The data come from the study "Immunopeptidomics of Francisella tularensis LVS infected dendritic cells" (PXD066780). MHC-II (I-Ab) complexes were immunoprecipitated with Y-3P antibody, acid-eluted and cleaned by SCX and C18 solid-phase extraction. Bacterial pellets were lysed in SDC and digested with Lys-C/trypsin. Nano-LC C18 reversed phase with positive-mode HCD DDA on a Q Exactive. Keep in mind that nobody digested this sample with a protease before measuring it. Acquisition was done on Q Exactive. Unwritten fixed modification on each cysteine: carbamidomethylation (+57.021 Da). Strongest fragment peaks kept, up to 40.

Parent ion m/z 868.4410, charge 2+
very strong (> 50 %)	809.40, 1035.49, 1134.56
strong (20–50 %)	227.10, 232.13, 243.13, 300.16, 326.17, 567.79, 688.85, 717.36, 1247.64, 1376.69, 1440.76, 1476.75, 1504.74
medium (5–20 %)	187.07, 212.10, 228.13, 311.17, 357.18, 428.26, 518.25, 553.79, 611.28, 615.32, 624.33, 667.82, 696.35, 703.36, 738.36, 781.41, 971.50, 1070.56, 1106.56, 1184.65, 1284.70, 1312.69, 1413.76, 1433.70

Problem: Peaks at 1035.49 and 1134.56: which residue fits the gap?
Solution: That is a gap of 99.07, so it matches valine (V) (residue mass 99.07).

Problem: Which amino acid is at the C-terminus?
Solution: N = asparagine.

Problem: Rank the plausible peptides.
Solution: GTIRYM(ox)APEVLEGAVN (confidence 0.99)

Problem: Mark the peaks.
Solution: internal-EG (187.07) | internal-PE (227.10) | internal-GAV (228.13) | y2 (232.13) | internal-LE (243.13) | internal-LEG (300.16) | internal-PEV (326.17) | internal-EGAV (357.18) | b4 (428.26) | b9(2+) (518.25) | b10(2+) (567.79) | b11-H2O(2+) (615.32) | b11(2+) (624.33) | b12(2+) (688.85) | b13(2+) (717.36) | b6 (738.36) | a7 (781.41) | b7 (809.40) | b9-CH4SO (971.50) | b9 (1035.49) | b10-CH4SO (1070.56) | b10 (1134.56) | b11 (1247.64) | b12-CH4SO (1312.69) | b12 (1376.69) | b13 (1433.70) | b14-CH4SO (1440.76) | a14 (1476.75) | b14 (1504.74)

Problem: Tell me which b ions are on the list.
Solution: b4, b6, b7, b9, b10, b11, b12, b13 and b14.

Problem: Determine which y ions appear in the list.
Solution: y2.